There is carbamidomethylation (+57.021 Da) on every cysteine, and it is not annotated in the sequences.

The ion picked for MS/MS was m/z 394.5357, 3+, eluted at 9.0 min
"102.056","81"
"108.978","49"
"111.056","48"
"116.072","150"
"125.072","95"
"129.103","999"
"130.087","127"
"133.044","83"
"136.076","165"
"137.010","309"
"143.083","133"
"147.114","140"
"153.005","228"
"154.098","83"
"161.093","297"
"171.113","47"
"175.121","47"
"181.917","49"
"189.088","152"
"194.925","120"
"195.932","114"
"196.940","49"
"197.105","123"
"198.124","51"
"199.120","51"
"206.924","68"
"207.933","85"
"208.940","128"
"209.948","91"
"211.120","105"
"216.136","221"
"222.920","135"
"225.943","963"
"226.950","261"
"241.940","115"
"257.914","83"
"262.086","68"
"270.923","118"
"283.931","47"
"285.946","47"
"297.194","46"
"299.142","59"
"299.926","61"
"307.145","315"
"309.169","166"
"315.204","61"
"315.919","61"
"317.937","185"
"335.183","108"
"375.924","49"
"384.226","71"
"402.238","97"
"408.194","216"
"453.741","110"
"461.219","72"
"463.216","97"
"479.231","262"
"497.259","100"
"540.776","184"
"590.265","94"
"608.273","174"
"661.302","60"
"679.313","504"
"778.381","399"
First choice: TSSKVAQ[Deamidated]ATCK
Assignment confidence: secure
Mods: deamidation on Q7 | Calculated mass: 1180.5758 Da | Mass error: +8.0 ppm | Intensity explained: 45% | Cleavages seen: 10 of 10 | Protein: Hydroxymethylglutaryl-CoA lyase, mitochondrial (HMGCL, P35914) | Position in protein: 314-324 | Species: Homo sapiens | Stretches of unproven order: none
Fragment matches: {"129.103": "y1-H2O", "130.087": "y1-NH3", "133.044": "C(cam) immonium", "147.114": "y1", "161.093": "a2", "189.088": "b2", "297.194": "int. SKV-H2O", "307.145": "y2", "315.204": "int. SKV", "402.238": "int. SSKV", "408.194": "y3", "453.741": "y8²⁺", "461.219": "y4-H2O", "479.231": "y4", "497.259": "y9²⁺", "540.776": "y10²⁺", "590.265": "y5-H2O", "608.273": "y5", "661.302": "y6-H2O", "679.313": "y6", "778.381": "y7"}

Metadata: The specimen is from Homo sapiens. Conditions of this sample: method: Q Exactive, LC-MS/MS. Cleavage enzyme: trypsin. Note that fragmentation was by HCD.